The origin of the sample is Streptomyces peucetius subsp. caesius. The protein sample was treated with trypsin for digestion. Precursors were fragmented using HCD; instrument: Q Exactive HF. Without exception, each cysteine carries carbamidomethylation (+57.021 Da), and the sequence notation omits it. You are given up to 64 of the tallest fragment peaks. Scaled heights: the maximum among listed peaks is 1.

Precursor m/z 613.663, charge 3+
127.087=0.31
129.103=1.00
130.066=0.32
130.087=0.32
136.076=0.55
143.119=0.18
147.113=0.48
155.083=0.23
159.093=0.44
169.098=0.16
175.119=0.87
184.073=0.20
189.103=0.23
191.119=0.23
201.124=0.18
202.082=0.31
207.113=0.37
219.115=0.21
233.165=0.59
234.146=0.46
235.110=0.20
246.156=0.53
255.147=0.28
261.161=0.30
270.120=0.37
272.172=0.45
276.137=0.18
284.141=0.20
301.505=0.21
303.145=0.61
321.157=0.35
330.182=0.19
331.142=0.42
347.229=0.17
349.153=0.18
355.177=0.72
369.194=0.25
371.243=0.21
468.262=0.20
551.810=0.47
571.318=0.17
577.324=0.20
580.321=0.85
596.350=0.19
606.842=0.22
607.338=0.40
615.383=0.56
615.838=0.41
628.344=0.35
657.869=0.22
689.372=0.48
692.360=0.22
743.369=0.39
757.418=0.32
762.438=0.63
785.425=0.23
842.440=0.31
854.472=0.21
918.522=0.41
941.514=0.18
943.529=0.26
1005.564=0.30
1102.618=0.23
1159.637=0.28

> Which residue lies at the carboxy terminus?
K = lysine.

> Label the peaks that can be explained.
147.113 (y1 +K); 234.146 (y2 +S); 347.229 (y3 +L); 577.324 (y5 +TE); 762.438 (y7 +GK); 918.522 (y9 +GV); 1005.564 (y10 +S); 1102.618 (y11 +P); 551.810 (y11 2+); 1159.637 (y12 +G); 580.321 (y12 2+); 615.838 (y13 2+ +A); 689.372 (y14 2+ +F); 202.082 (b3 +GGS); 349.153 (b4 +F); 129.103 (y1-H2O); 130.087 (y1-NH3); 571.318 (y12-H2O 2+); 606.842 (y13-H2O 2+); 184.073 (b3-H2O); 331.142 (b4-H2O); 321.157 (a4); 276.137 (int FAG)

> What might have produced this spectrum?
GGSFIFAGPSGVGKTELSK (almost certain)